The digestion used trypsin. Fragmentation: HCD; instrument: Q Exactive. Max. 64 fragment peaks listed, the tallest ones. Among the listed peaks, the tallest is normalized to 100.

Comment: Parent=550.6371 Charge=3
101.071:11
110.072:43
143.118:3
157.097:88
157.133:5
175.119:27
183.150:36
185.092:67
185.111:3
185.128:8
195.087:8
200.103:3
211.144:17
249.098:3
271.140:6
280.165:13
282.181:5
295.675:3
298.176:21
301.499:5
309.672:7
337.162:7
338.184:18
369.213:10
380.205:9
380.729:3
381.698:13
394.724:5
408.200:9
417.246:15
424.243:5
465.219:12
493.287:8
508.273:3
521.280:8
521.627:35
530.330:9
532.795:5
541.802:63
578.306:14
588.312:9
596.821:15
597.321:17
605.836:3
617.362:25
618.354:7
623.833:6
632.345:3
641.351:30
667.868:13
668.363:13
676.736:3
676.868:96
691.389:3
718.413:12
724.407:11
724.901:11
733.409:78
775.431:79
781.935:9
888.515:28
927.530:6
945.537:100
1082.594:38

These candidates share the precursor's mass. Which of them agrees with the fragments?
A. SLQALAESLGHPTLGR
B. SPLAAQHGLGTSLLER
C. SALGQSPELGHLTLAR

The answer is B, SPLAAQHGLGTSLLER. Count of matched b and y ions: 3 for A, 19 for B and 2 for C.

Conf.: firm
Explained peaks:
  175.12 y1 +R
  417.25 y3 +LE
  530.33 y4 +L
  617.36 y5 +S
  718.41 y6 +T
  775.43 y7 +G
  888.52 y8 +L
  945.54 y9 +G
  1082.59 y10 +H
  541.80 y10++
  605.84 y11++ +Q
  641.35 y12++ +A
  676.87 y13++ +A
  733.41 y14++ +L
  781.94 y15++ +P
  521.63 y15+++
  185.09 b2 +SP
  298.18 b3 +L
  369.21 b4 +A
  381.70 b8++
  927.53 y9-H2O
  532.80 y10-H2O++
  596.82 y11-H2O++
  597.32 y11-NH3++
  632.35 y12-H2O++
  667.87 y13-H2O++
  724.41 y14-H2O++
  724.90 y14-NH3++
  280.17 b3-H2O
  508.27 b11-H2O++
  157.10 a2
  157.13 internal-LA-CO
  183.15 internal-PL-CO
  185.13 internal-LA
  195.09 internal-HG
  200.10 internal-AQ
  211.14 internal-PL
  271.14 internal-AAQ
  282.18 internal-PLA
  337.16 internal-AQH
  408.20 internal-AAQH
  101.07 imm(Q)
  110.07 imm(H)
  668.36 y13-H2O++ 13C